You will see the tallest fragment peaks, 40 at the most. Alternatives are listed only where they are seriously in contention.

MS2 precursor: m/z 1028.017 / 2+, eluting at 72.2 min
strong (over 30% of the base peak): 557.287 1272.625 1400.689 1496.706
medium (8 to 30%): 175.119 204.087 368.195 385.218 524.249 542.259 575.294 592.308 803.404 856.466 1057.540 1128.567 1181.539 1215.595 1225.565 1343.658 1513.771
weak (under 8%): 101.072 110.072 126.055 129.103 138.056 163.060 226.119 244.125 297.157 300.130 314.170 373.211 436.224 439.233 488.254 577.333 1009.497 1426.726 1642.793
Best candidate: AGGGGLELGAGSAGGSPALSGGQAR (confidence 99%)
Formula: C83H139N29O32
Calculated mass: 2054.0141 Da
Matched intensity: 68%
Cleavages seen: 13 of 24
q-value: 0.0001
Protein: Ras-related protein Rab-12 (RAB12, A0A8V0XDD5)
Location: 12-36
Measured neutral mass: 2054.019 Da
Fragment ions:
m/z 101.072: a2+
m/z 175.119: y1+
m/z 300.130: b5+
m/z 488.254: y5+
m/z 524.249: b7-H2O+
m/z 542.259: b7+
m/z 557.287: y6-H2O+
m/z 575.294: y6+
m/z 856.466: y9+
m/z 1057.540: y12+
m/z 1128.567: y13+
m/z 1181.539: b16-H2O+
m/z 1215.595: y14+
m/z 1272.625: y15+
m/z 1343.658: y16+
m/z 1400.689: y17+
m/z 1513.771: y18+
m/z 1642.793: y19+

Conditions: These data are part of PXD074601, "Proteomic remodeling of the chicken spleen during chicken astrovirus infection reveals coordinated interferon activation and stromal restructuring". This one is from Gallus gallus. Sample details: strain: specific-pathogen-free White Leghorn; material: spleen; time: 4 days post-infection. The digestion used trypsin. Instrument: Q Exactive.